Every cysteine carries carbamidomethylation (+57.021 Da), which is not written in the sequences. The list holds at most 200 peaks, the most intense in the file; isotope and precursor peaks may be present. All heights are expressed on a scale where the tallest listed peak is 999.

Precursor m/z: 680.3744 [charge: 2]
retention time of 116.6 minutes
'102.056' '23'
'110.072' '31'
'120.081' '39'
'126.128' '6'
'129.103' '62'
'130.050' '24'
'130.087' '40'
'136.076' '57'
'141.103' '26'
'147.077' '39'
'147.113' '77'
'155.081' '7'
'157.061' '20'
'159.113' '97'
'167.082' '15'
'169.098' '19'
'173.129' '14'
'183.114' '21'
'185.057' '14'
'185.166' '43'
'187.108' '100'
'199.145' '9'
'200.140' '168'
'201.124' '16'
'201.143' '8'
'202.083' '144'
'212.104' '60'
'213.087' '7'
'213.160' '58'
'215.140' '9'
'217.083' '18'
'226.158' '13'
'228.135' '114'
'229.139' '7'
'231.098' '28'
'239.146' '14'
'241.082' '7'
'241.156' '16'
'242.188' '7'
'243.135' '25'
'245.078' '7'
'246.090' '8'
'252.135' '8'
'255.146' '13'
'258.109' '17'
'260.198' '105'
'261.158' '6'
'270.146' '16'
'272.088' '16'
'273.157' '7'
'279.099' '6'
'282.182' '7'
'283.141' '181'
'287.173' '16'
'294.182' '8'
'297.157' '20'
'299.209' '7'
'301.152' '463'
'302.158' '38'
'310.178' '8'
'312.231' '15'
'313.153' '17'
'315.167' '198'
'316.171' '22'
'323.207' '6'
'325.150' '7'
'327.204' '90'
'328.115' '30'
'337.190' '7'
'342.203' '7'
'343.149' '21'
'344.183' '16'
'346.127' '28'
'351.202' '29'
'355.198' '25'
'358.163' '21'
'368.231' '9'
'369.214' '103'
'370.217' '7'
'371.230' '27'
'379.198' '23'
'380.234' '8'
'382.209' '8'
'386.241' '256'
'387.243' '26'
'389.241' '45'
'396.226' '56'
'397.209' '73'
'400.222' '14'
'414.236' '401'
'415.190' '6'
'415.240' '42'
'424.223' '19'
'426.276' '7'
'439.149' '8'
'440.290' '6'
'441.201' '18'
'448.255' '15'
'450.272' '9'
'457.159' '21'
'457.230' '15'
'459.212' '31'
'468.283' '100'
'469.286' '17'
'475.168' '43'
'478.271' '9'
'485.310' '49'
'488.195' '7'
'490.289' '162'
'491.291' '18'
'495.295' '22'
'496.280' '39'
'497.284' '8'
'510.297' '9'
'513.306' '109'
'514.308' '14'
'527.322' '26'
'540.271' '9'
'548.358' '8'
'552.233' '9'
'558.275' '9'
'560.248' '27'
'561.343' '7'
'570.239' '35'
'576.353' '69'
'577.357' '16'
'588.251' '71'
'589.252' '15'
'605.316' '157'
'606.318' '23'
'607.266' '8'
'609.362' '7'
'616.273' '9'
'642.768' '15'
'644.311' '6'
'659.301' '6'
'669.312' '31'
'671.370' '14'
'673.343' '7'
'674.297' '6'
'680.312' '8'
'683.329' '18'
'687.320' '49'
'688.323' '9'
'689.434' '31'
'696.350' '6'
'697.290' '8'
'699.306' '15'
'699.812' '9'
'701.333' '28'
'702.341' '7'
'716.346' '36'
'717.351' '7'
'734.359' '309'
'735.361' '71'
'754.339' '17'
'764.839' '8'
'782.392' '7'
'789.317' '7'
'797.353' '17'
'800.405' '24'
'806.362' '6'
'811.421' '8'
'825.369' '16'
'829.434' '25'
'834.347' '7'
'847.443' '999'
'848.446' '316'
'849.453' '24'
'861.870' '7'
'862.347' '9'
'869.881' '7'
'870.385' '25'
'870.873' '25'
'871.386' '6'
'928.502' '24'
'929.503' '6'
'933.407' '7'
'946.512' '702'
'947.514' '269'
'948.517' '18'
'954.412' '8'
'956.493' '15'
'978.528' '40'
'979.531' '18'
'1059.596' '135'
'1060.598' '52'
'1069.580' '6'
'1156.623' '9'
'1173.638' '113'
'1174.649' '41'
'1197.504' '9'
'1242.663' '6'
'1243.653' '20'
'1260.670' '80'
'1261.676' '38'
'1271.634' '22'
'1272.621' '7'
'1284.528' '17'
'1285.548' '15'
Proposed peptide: VSNLVIEDTELK
P(correct): 99%
Modifications: none; Chemical formula: C59H102N14O22; Theoretical neutral mass: 1358.7293 Da; Precursor mass error: +3.6 ppm; Share of listed intensity explained: 78%; Observed mass: 1358.734 Da; Order not shown by the fragments: none
Annotation:
mz,ion
847.44,y7+
946.51,y8+
301.15,b3+
414.24,b4+
848.45,y7+ M+1
734.36,y6+
947.51,y8+ M+1
386.24,a4+
315.17,internal SNL
283.14,b3-H2O+
200.14,internal NL-CO
490.29,y4+
605.32,y5+
202.08,internal SN
1059.60,y9+
228.14,internal NL
1173.64,y10+
513.31,b5+
260.20,y2+
187.11,b2+
159.11,a2+
327.20,internal NLV
1260.67,y11+
147.11,y1+
397.21,b4-NH3+
735.36,y6+ M+1
129.10,y1-H2O+
213.16,internal LV
396.23,b4-H2O+
1060.60,y9+ M+1
485.31,a5+
389.24,y3+
185.17,internal LV-CO
475.17,internal EDTE
415.24,b4+ M+1
1174.65,y10+ M+1
130.09,y1-NH3+
496.28,b5-NH3+
1261.68,y11+ M+1
302.16,b3+ M+1
716.35,y6-H2O+
459.21,internal IEDT
328.12,internal EDT-H2O
346.13,internal EDT
231.10,internal TE
371.23,y3-H2O+
387.24,a4+ M+1
829.43,y7-H2O+
243.14,internal IE
928.50,y8-H2O+
849.45,y7+ M+2
606.32,y5+ M+1
102.06,imm E
495.30,b5-H2O+
316.17,internal SNL M+1
358.16,internal IED
297.16,internal SNL-H2O
1243.65,y11-NH3+
424.22,y7++
169.10,b2-H2O+
948.52,y8+ M+2
491.29,y4+ M+1
217.08,internal DT
344.18,internal TEL
457.23,internal VIED
671.37,precursor-H2O++
514.31,b5+ M+1
215.14,internal IE-CO
1156.62,y10-NH3+
201.14,internal NL-CO M+1
497.28,b5-NH3+ M+1
245.08,internal ED
273.16,a3+
609.36,b6-NH3+
717.35,y6-H2O+ M+1
229.14,internal NL M+1
213.09,internal TE-H2O
242.19,y2-H2O+
342.20,internal VIE
440.29,internal NLVI
929.50,y8-H2O+ M+1
1242.66,y11-H2O+
Another precursor seems to contribute: KPGPPVLSSDPNMLSNEEAGHHFEQ, charge 4, m/z 680.07; its peaks: y1+ 147.08, b2+ 226.16, y4+ 560.25, b6+ 576.35, b7+ 689.43, y7+ 825.37, y8+ 954.41, b10+ 978.53, y11+ 1284.53

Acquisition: Source species: Homo sapiens. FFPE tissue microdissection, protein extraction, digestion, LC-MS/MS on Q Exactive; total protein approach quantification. The sample: material: colorectal tissue, microdissected cells (FFPE); clinical group: adenoma. Peptide fragmentation: HCD.